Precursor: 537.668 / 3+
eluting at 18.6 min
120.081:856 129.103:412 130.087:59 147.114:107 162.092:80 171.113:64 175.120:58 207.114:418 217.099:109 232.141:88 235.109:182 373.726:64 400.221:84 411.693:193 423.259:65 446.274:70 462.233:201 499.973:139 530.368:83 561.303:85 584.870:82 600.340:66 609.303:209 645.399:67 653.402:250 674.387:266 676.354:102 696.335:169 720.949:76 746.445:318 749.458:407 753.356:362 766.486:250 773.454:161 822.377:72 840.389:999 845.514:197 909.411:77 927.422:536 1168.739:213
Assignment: LGGSKPLIVTDKGVVK
Estimated confidence: 0.99
Lower-ranked matches: none
Cleavages seen: 9 of 15; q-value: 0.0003; Protein match: L-threonine dehydrogenase (C3Y92_00550, A0A4P6HFU0); Position in protein: 33-48; Termini: one end was not made by the enzyme; Order taken from the database: G3-K5, P6-L7, K12-V15
Labelled peaks: y1 (147.114); y5 (530.368); y6 (645.399); y7 (746.445); y7^2 (373.726); y8 (845.514); y8^2 (423.259); y11 (1168.739); y11^2 (584.870); y14^2 (720.949); y15^2 (749.458); y15^3 (499.973); b2 (171.113); b7 (653.402); b8 (766.486); y1-18 (129.103); y1-17 (130.087); int. DKGV (400.221)

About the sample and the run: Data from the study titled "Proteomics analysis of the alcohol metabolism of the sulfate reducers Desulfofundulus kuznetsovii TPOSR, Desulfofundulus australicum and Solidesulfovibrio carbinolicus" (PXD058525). Sample details: material: cells; genotype: wild type; treatment: electron donor: methanol; dose: 20 mM; medium: sulfate basal medium with cobalt and vitamin B12; time: mid-exponential phase. The digesting enzyme was trypsin. Mass spectrometer Orbitrap Exploris 480, fragmentation HCD.